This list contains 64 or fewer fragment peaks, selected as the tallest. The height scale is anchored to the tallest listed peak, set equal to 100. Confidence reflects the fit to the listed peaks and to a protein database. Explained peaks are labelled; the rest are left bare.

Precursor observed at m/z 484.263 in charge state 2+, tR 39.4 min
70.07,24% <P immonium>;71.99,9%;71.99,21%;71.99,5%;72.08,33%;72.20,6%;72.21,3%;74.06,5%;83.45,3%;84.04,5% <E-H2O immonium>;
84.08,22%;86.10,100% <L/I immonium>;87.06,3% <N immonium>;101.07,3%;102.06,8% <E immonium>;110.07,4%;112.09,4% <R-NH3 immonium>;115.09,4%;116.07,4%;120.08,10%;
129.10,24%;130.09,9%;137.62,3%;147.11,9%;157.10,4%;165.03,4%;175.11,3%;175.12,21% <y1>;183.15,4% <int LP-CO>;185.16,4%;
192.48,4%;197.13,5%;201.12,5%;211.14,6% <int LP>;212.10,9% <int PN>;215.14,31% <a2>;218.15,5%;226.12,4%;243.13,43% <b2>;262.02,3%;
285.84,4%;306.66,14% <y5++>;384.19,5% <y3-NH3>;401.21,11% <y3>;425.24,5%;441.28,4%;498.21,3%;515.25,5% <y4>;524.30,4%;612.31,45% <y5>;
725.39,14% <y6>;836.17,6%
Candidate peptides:
- LELPNPER 99%
Matched intensity: 59%
Cleavages seen: 5 of 7
Order not shown by the fragments: L1-E2, P6-E7

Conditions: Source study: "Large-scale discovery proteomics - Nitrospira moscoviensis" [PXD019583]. The sample analysed here came from Nitrospira moscoviensis. Experimental condition: run type: fraction series; strain: M-1; genome: NZ_CP011801.1; material: cells; medium: NOB mineral salts medium with nitrite; setting: membrane bioreactor, steady state; extract: soluble protein fraction, high pH reversed-phase fractionated; fraction: high pH fraction 2. Proteolytic enzyme: trypsin. The instrument was Q Exactive.